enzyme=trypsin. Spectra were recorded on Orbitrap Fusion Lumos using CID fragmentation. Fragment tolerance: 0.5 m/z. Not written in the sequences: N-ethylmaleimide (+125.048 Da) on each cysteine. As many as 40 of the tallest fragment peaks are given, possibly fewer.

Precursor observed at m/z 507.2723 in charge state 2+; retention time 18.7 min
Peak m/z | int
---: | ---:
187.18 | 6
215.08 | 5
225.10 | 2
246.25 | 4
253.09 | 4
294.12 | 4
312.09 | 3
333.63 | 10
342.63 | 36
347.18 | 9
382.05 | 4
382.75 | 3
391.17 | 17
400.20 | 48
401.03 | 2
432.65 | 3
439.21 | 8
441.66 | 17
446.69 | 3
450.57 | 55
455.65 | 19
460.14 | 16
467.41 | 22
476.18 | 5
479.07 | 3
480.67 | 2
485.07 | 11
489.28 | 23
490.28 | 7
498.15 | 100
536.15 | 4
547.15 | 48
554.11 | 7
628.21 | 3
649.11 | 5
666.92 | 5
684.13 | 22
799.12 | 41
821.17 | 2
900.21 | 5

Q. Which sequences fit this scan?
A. ITDHSITAR
Probability correct: 99%

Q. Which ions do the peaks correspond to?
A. a(2) 187.18 | b(2) 215.08 | y(2) 246.25 | b(3)-H2O 312.09 | y(6)-H2O++ 333.63 | y(6)++ 342.63 | y(3) 347.18 | y(7)-H2O++ 391.17 | y(7)++ 400.20 | y(8)-H2O++ 441.66 | y(8)++ 450.57 | y(4) 460.14 | precursor-H2O++ 498.15 | b(5)-H2O 536.15 | y(5) 547.15 | b(5) 554.11 | b(6)-H2O 649.11 | y(6) 684.13 | y(7) 799.12 | b(8)-H2O 821.17 | y(8) 900.21

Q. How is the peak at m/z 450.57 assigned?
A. The ion y(8)++ accounts for m/z 450.57: the last 8 residues (TDHSITAR), charge 2+.

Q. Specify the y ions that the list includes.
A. y2, y3, y4, y5, y6, y7 and y8.